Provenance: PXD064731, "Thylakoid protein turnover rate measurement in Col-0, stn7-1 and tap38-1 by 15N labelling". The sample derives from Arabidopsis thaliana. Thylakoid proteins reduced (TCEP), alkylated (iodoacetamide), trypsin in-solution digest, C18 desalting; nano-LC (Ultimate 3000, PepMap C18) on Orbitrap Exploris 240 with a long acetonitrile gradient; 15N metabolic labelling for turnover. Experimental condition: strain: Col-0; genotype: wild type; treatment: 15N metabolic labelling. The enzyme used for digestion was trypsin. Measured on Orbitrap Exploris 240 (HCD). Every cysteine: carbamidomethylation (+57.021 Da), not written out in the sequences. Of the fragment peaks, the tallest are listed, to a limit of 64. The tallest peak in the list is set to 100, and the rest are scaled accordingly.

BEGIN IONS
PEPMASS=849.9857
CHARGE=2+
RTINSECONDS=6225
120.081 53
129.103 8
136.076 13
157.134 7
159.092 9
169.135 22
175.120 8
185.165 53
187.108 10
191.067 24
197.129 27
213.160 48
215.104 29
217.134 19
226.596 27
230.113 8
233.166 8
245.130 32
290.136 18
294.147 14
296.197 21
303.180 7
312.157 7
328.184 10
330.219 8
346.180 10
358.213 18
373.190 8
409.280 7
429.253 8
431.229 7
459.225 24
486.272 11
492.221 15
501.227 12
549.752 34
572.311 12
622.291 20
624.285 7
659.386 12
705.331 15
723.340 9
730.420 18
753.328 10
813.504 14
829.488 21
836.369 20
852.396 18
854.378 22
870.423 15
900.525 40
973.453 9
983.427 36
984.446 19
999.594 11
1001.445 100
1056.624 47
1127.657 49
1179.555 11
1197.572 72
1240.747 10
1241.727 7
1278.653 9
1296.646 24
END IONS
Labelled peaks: 120.081 is Imm-F; 175.120 is y1; 187.108 is a2; 215.104 is b2; 294.147 is b3-H2O; 303.180 is y3; 312.157 is b3; 346.180 is TPF internal; 358.213 is PFI internal; 429.253 is PFIA internal; 431.229 is a4; 459.225 is b4; 486.272 is PFIAG internal; 572.311 is b5; 659.386 is y7; 730.420 is y8; 829.488 is y9; 900.525 is y10; 999.594 is y11; 1056.624 is y12; 1127.657 is y13; 1240.747 is y14
Top candidate: (ac)-ATPFIAGVAVAATALAGR
Match probability: 99%
Runners-up: none
Mods: acetylation on the N-terminus | Calculated mass: 1697.9465 Da | Error: +6.1 ppm | Intensity explained: 33% | Cleavages seen: 12 of 17